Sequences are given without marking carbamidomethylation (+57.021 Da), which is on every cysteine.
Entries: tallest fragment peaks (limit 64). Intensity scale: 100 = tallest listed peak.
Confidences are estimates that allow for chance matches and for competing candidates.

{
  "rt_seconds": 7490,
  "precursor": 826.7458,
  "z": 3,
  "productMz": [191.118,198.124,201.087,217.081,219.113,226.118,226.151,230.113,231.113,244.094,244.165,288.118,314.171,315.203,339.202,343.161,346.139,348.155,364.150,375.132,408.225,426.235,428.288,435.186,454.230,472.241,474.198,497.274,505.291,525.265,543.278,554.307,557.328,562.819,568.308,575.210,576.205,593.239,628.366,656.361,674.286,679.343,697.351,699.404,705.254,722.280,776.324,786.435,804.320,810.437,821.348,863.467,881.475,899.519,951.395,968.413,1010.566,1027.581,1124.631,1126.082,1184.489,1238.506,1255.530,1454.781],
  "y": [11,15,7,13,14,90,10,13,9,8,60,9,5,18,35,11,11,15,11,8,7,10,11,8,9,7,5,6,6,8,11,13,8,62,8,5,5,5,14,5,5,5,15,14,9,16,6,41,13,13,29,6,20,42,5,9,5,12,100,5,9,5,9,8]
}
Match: FAEMNEVFTDAVPQLSAAELAPK (confidence 99%)
PTMs: none
Monoisotopic mass: 2477.2148 Da
Matched intensity: 84%
Backbone bonds with an ion: 18 of 22
Protein: Valine--tRNA ligase (valS, Q5LP30)
Location: 721-743
Precursor neutral mass: 2477.216 Da
Order taken from the database: F1-A2, M4-N5, T9-D10, P22-K23
Peaks accounted for:
y2: 244.165
y3: 315.203
y4: 428.288
y5: 557.328
y6: 628.366
y7: 699.404
y8: 786.435
y9: 899.519
y10: 1027.581
y11: 1124.631
y11 2+: 562.819
b2: 219.113
b3: 348.155
b5: 593.239
b6: 722.280
b7: 821.348
b8: 968.413
b10: 1184.489
b11: 1255.530
y10-H2O 2+: 505.291
y11-NH3 2+: 554.307
b6-NH3: 705.254
b7-NH3: 804.320
b8-NH3: 951.395
b11-NH3: 1238.506
a2: 191.118
int(PQ-CO): 198.124
int(AE): 201.087
int(TD): 217.081
int(PQ): 226.118
int(SAA): 230.113
int(NE): 244.094
int(TDA): 288.118
int(AEL): 314.171
int(PQL): 339.202
int(NEV): 343.161
int(FTD-H2O): 346.139
int(FTD): 364.150
int(EMN): 375.132
int(PQLS): 426.235
int(FTDA): 435.186
int(MNEV): 474.198
int(PQLSA): 497.274
int(PQLSAA): 568.308

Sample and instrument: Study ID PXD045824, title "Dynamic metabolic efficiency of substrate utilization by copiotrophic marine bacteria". Species listed for the study: Alteromonas macleodii and Ruegeria pomeroyi DSS-3. Cleaved with trypsin. Spectrometer: Orbitrap Fusion.